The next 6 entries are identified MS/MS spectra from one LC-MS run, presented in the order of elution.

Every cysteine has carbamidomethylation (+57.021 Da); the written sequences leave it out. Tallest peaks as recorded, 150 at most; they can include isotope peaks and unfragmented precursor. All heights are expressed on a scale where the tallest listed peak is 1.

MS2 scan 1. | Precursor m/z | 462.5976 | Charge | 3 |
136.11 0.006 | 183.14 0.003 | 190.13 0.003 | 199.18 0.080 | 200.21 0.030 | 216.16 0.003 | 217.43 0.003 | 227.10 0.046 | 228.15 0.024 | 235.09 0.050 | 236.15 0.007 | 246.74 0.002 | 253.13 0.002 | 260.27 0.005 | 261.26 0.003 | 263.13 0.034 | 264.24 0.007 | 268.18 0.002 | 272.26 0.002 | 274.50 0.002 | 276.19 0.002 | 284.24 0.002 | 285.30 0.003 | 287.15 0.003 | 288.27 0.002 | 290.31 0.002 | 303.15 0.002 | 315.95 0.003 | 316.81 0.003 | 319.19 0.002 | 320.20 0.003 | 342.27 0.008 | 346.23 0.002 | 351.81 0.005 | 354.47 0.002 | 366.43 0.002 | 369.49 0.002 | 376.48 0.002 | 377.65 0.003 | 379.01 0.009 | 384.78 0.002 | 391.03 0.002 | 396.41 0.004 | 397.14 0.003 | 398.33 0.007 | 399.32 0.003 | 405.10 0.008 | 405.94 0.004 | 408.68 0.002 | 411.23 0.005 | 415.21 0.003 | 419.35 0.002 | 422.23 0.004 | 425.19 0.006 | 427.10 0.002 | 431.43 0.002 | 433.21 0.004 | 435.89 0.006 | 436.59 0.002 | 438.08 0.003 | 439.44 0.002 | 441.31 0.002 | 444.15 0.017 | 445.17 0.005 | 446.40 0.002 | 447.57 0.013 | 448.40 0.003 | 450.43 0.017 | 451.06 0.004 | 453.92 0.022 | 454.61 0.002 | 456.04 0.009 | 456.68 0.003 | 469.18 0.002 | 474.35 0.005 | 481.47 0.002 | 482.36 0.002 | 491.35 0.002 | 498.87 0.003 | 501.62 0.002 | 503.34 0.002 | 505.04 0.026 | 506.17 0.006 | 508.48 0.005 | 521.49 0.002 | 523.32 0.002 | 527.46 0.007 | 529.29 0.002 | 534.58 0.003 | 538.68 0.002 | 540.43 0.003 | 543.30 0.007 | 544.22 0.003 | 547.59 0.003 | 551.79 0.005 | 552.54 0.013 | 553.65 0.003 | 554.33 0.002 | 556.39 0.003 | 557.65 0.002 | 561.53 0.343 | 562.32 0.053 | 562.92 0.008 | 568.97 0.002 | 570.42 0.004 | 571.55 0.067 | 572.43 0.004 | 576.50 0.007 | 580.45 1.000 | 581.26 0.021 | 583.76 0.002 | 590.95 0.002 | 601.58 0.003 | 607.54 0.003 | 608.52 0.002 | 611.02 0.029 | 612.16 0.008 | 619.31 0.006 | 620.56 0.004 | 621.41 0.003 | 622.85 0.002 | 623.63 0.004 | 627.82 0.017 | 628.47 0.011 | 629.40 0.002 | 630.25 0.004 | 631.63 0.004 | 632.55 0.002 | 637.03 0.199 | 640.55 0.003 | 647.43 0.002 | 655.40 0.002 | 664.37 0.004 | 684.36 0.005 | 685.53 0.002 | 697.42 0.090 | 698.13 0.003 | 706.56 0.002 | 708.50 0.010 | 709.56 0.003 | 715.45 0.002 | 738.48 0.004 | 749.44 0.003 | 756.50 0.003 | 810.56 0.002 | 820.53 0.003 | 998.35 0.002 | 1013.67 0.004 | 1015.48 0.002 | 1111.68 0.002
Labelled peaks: 580.45 is y10^2; 637.03 is y11^2; 227.10 is b2; 571.55 is y10-H2O^2; 199.18 is a2
Matches:
- ILGSEHEVVFKK (confidence 0.85)
Mods: none | Calculated mass: 1384.7715 Da | Error: -0.3 ppm | Species: Staphylococcus aureus | Neutral mass: 1384.771 Da

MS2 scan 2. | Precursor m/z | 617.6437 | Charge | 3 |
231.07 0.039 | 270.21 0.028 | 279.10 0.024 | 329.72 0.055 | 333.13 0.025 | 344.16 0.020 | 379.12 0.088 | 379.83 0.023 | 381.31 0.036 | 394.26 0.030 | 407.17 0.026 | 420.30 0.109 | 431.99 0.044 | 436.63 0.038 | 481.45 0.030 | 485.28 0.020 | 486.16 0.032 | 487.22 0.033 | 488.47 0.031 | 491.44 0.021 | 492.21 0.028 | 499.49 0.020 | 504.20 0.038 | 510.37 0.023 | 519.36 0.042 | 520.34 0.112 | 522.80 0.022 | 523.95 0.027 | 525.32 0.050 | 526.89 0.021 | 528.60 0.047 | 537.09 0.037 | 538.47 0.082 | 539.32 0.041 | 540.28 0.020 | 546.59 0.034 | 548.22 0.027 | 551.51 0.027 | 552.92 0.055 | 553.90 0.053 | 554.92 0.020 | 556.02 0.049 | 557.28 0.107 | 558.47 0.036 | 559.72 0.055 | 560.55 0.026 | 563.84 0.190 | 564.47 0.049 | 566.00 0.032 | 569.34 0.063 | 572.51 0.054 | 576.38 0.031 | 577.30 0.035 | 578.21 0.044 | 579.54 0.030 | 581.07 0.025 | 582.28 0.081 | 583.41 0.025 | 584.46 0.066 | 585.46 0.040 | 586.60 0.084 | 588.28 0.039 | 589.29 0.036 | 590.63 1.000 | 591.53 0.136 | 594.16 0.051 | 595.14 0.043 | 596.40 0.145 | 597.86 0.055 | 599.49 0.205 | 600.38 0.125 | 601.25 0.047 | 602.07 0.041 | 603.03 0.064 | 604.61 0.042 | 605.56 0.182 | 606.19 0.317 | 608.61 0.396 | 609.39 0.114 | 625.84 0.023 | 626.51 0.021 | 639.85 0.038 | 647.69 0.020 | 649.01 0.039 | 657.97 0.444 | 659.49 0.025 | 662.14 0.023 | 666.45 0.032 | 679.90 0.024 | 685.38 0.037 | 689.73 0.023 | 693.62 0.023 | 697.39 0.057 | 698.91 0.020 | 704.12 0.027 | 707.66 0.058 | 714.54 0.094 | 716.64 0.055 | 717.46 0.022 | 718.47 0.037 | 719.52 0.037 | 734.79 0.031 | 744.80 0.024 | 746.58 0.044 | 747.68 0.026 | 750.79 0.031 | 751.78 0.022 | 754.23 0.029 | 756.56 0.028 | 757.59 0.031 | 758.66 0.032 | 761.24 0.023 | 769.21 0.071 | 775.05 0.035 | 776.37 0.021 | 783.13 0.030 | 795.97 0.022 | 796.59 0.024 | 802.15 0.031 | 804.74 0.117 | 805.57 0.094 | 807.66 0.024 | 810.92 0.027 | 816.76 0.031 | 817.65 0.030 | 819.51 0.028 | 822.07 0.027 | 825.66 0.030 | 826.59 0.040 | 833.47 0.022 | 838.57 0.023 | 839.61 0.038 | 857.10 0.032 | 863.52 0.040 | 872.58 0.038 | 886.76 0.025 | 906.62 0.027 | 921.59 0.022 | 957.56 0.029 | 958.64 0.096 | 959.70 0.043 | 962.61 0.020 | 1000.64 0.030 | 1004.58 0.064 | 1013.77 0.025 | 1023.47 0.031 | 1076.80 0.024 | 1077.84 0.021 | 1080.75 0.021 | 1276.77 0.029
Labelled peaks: 333.13 is y3; 420.30 is y4; 557.28 is y5; 379.12 is y7^2; 657.97 is y12^2; 714.54 is y13^2; 520.34 is b5-NH3; 558.47 is y5 iso1
Matches:
- QGTHLPVM(ox)VDVTHSTGR (confidence 0.99)
Mods: oxidation on M8 | Calculated mass: 1849.9105 Da | Error: -0.7 ppm | Species: Staphylococcus aureus | Neutral mass: 1849.909 Da

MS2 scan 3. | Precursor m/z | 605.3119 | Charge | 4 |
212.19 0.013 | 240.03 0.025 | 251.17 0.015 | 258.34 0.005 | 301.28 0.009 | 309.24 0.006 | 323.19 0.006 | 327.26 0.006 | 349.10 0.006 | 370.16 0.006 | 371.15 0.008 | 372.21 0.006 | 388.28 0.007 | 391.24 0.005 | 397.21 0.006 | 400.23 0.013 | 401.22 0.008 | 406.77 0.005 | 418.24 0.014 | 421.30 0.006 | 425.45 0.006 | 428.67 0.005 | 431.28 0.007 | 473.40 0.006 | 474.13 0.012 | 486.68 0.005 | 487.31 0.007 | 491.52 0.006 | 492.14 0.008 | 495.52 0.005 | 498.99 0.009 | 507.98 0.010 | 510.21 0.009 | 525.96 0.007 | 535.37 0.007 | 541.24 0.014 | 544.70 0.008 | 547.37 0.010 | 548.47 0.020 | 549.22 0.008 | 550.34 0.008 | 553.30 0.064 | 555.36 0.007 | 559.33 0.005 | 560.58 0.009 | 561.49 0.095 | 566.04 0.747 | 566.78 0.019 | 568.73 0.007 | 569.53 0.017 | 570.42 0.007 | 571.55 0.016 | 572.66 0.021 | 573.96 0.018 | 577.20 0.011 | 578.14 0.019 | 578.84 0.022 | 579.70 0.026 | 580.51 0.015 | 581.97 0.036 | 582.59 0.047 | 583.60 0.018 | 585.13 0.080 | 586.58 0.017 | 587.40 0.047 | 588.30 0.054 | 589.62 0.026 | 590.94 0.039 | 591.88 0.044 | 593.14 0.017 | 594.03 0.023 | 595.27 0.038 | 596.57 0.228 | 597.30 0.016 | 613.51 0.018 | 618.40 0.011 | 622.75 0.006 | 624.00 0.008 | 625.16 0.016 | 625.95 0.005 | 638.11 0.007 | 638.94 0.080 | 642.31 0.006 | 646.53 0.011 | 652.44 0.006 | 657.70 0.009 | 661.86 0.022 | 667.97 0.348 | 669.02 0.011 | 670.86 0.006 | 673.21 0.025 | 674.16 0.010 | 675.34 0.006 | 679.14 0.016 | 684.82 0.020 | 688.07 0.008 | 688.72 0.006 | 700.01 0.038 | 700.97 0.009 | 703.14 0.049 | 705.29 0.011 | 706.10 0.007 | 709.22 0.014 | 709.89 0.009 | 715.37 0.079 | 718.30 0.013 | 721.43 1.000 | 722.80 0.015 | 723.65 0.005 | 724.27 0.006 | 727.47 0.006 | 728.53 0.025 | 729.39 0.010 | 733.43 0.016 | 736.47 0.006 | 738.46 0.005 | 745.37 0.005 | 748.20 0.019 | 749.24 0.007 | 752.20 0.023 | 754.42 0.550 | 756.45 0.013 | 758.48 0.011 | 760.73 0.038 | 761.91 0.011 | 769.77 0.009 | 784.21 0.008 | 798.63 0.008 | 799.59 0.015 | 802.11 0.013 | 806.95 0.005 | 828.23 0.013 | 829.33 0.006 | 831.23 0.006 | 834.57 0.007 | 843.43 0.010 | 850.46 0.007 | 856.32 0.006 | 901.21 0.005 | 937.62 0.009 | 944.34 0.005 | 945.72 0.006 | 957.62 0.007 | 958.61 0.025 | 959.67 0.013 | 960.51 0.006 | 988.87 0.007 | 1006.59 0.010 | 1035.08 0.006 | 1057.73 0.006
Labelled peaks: 703.14 is y14^2; 760.73 is y15^2; 667.97 is y20^3; 721.43 is y21^3; 754.42 is y22^3
Matches:
- GTVCSLGSHDGVGM(ox)VFGKPIAGKK (confidence 0.99)
Mods: oxidation on M14 | Calculated mass: 2417.2195 Da | Error: -0.4 ppm | Species: Staphylococcus aureus | Neutral mass: 2417.218 Da

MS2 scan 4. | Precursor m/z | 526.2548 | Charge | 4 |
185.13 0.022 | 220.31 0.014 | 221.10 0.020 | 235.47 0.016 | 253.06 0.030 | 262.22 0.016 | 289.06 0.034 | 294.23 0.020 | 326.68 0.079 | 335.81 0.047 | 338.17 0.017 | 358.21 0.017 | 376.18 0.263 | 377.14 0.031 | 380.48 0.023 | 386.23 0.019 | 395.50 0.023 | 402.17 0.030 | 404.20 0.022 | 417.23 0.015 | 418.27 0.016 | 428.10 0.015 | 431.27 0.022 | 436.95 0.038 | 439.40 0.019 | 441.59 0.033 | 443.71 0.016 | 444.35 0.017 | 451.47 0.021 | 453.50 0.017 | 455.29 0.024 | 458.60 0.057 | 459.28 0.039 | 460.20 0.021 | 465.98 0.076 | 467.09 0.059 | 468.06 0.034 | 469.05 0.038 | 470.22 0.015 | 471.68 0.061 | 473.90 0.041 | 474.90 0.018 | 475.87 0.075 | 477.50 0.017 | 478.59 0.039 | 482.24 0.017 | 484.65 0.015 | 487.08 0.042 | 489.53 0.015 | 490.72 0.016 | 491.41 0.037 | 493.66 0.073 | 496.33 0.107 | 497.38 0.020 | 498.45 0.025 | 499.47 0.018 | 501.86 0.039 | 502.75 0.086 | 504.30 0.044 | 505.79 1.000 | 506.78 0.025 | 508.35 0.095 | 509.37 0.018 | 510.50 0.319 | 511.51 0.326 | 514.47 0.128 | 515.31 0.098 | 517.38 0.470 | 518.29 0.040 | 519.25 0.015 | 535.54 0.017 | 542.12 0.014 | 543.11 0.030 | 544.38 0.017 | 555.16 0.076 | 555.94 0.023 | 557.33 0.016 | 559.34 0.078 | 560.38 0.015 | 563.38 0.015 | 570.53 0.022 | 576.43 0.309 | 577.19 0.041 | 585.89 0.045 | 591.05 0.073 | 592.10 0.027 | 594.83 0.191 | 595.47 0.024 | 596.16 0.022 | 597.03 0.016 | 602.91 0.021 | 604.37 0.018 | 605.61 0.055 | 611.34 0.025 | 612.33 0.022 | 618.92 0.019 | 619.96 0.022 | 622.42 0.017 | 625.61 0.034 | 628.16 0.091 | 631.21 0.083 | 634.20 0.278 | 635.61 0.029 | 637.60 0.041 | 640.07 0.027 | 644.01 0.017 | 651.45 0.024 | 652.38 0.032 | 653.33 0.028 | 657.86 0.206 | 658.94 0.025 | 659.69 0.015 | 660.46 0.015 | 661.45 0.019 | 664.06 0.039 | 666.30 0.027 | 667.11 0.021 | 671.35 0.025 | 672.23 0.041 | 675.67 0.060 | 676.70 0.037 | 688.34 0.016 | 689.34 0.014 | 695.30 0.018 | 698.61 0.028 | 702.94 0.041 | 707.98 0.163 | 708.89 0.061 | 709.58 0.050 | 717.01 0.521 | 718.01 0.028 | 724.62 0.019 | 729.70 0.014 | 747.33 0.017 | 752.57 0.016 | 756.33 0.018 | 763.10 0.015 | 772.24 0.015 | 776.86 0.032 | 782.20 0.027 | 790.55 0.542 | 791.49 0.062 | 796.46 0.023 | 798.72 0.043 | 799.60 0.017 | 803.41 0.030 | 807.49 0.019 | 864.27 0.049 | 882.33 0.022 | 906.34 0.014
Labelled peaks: 289.06 is y3; 376.18 is y4; 517.38 is y9^2; 185.13 is b2; 717.01 is b12^2; 790.55 is b13^2; 508.35 is y9-H2O^2; 514.47 is y13-H2O^3; 657.86 is y17-H2O^3; 707.98 is b12-H2O^2; 634.20 is y11^2 or y16-H2O^3; 377.14 is y4 iso1
Matches:
- IAETEKYPHVTYFM(ox)SGGR (confidence 0.98)
Mods: oxidation on M14 | Calculated mass: 2100.9939 Da | Error: -1.8 ppm | Species: Staphylococcus aureus | Neutral mass: 2100.990 Da

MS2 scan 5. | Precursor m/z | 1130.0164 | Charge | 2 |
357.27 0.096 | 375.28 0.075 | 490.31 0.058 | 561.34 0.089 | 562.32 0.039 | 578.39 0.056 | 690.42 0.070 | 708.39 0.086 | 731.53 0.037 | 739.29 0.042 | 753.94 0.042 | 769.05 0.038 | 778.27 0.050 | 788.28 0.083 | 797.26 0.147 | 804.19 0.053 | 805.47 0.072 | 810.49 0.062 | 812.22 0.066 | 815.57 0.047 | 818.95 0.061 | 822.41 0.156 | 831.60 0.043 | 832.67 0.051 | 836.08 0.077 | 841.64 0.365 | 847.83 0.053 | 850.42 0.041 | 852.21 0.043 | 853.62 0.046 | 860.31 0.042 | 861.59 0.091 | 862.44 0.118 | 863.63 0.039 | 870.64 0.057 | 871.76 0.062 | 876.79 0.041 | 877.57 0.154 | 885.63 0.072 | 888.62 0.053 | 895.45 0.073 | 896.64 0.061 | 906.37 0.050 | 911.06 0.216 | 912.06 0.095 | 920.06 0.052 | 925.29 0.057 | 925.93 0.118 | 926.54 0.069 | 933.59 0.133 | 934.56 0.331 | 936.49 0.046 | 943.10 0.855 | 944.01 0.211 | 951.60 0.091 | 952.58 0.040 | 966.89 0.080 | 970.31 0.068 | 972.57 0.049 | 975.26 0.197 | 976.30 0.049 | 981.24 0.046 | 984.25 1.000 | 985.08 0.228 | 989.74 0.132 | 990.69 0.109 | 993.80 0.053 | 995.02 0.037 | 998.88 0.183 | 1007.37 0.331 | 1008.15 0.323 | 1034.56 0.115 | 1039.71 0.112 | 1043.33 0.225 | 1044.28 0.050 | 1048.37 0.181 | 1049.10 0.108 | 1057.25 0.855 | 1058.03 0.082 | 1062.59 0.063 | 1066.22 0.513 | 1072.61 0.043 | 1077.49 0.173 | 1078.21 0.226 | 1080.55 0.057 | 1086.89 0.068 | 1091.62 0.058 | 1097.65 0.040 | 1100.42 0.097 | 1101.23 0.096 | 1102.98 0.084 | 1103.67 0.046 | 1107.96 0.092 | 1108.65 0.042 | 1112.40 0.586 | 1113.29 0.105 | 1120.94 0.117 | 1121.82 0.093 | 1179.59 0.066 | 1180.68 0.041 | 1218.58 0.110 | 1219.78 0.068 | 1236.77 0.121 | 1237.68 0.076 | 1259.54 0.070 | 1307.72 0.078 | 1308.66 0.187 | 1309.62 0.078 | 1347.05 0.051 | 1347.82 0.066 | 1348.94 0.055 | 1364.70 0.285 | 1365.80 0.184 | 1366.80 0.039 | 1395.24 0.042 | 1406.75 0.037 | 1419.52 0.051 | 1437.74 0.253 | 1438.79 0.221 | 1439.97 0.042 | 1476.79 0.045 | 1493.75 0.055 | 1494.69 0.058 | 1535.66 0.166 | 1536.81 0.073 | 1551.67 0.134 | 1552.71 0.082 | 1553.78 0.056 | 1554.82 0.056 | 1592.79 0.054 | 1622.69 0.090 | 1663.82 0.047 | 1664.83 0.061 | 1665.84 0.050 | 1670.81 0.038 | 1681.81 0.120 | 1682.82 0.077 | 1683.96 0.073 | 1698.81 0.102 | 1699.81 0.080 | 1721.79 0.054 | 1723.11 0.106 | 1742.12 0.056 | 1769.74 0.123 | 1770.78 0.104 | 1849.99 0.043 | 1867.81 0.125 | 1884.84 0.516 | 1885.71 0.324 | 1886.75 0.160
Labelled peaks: 375.28 is y3; 490.31 is y4; 561.34 is y5; 708.39 is y6; 822.41 is y7; 951.60 is y8; 1080.55 is y9; 1236.77 is y10; 1364.70 is y11; 1493.75 is y12; 1681.81 is y14; 841.64 is y14^2; 934.56 is y16^2; 984.25 is y17^2; 578.39 is b5; 895.45 is b8; 1179.59 is b10; 1308.66 is b11; 1437.74 is b12; 1551.67 is b13; 1698.81 is b14; 1769.74 is b15; 1884.84 is b16; 943.10 is b16^2; 1007.37 is b17^2; 1057.25 is b18^2; 357.27 is y3-H2O; 690.42 is y6-H2O; 805.47 is y7-NH3; 1062.59 is y9-H2O; 1218.58 is y10-H2O; 1476.79 is y12-NH3; 1663.82 is y14-H2O; 1664.83 is y14-NH3; 1849.99 is y16-H2O; 877.57 is b8-H2O; 1867.81 is y16 or b16-NH3; 1120.94 is parent-H2O^2; 562.32 is y5 iso1; 952.58 is y8 iso1; 1180.68 is b10 iso1; 1237.68 is y10 iso1; 1309.62 is b11 iso1; 1365.80 is y11 iso1; 1438.79 is b12 iso1; 1494.69 is y12 iso1; 1552.71 is b13 iso1; 1665.84 is y14-NH3 iso1; 1682.82 is y14 iso1; 1699.81 is b14 iso1; 1770.78 is b15 iso1; 1885.71 is b16 iso1
Matches:
- YEVGEGMEKREENFADEVK (confidence 0.99)
Mods: none | Calculated mass: 2258.0161 Da | Error: +0.9 ppm | Species: Staphylococcus aureus | Neutral mass: 2258.018 Da

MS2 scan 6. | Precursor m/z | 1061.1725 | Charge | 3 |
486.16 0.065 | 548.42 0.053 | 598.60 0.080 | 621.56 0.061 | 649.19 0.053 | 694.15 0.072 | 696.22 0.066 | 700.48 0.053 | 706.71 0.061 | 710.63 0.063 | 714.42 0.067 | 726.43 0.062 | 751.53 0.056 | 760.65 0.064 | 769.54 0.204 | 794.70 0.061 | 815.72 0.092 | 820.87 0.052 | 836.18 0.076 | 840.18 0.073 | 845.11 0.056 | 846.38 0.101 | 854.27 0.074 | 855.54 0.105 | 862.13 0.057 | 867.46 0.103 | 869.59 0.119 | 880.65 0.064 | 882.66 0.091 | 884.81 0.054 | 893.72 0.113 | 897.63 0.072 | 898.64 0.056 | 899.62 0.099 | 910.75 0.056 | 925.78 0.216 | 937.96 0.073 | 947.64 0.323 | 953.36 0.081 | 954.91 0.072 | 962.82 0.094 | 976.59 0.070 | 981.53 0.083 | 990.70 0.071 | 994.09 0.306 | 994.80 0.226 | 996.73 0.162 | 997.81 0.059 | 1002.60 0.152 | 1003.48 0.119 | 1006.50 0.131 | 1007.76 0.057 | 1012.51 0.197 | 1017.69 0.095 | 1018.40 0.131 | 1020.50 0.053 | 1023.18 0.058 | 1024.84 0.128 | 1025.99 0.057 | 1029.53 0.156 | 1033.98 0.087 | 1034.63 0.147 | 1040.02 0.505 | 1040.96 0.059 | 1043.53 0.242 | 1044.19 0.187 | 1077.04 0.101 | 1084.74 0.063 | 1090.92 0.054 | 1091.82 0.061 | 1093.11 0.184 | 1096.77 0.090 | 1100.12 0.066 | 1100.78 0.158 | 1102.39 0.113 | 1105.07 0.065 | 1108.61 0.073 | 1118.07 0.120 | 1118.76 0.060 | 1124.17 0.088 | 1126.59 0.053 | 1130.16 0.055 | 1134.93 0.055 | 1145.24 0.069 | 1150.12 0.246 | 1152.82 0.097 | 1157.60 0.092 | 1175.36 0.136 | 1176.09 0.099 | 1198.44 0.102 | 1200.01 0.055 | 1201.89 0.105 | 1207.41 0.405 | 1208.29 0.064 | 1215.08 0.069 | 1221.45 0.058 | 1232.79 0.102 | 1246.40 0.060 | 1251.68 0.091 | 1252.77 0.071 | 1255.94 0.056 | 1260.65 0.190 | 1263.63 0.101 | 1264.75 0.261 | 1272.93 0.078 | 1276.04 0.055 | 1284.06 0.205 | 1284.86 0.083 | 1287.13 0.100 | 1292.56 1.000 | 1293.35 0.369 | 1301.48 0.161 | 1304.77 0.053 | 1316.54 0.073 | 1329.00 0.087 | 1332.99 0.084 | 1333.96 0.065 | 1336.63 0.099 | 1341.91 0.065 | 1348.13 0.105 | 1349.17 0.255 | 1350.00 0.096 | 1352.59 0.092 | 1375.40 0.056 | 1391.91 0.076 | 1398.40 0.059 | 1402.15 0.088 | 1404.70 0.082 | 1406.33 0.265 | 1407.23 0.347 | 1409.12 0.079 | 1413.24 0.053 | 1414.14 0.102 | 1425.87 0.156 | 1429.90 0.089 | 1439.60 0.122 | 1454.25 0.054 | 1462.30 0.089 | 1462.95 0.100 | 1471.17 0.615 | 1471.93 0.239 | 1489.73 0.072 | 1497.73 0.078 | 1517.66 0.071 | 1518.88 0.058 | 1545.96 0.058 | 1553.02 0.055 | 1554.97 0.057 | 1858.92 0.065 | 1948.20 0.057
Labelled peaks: 855.54 is y7; 1002.60 is y8; 925.78 is y15^2; 994.09 is y16^2; 1043.53 is y17^2; 1100.12 is y18^2; 1207.41 is y20^2; 1263.63 is y21^2; 1292.56 is y22^2; 899.62 is y23^3; 1406.33 is y24^2; 1471.17 is y25^2; 486.16 is b4; 769.54 is b7; 1096.77 is b10; 1034.63 is y17-H2O^2; 867.46 is b8-NH3; 1003.48 is y8 iso1
Matches:
- IQEDIGLDVLVHGEFERNDM(ox)VEFFGEK (confidence 0.90)
Mods: oxidation on M20 | Calculated mass: 3180.5074 Da | Error: -3.7 ppm | Species: Staphylococcus aureus | Neutral mass: 3180.496 Da

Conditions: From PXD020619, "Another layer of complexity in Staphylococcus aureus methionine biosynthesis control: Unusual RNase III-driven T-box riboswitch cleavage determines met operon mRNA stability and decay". Sample organism: Staphylococcus aureus subsp. aureus str. Newman. Sample conditions: strain: Newman; material: cells; medium: chemically defined medium without methionine; treatment: methionine addition after methionine deprivation; dose: 10 mM methionine; time: 60 min after methionine addition; method: Orbitrap Elite, label-free. Digestion: trypsin. Fragmentation by CID. Low-resolution MS/MS; allow 0.5 m/z on fragment masses.